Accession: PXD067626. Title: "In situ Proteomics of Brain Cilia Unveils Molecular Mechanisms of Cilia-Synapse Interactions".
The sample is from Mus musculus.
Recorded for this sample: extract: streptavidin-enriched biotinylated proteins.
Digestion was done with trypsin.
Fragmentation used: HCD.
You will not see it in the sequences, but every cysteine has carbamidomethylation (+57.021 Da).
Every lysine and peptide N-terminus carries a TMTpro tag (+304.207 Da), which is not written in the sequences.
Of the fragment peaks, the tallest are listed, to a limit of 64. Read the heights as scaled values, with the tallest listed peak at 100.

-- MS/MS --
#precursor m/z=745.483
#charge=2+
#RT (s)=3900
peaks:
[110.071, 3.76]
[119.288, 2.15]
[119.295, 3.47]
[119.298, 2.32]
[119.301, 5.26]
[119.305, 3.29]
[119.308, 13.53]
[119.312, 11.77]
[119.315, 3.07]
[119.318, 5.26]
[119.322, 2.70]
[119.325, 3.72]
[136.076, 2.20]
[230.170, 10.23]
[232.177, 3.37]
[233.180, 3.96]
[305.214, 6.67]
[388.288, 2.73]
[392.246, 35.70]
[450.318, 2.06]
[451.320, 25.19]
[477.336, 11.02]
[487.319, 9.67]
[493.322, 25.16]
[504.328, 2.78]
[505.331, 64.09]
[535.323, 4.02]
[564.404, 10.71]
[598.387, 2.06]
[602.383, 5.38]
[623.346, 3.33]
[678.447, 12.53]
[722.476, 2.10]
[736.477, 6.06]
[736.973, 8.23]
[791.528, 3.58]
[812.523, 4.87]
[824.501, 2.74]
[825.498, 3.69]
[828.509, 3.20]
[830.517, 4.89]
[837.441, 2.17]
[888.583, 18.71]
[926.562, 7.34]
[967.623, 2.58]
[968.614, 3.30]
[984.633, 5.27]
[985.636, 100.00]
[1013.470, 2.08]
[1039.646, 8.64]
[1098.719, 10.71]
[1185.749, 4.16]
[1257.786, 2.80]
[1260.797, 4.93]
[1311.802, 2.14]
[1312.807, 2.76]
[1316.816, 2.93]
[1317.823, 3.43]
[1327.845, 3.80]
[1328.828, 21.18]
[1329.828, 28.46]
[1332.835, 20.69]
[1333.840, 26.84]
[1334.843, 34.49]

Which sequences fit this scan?
SLPPLNLK - confident, 99%

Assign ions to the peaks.
451.320	y1
564.404	y2
678.447	y3
791.528	y4
888.583	y5
985.636	y6
493.322	y6^2+
1098.719	y7
392.246	b1
505.331	b2
602.383	b3
812.523	b5
926.562	b6
1039.646	b7
968.614	y6-NH3
487.319	b2-H2O
477.336	a2
736.477	prec-H2O^2+
736.973	prec-NH3^2+
535.323	internal PPLNL
305.214	tag ion

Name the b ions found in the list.
b1, b2, b3, b5, b6 and b7.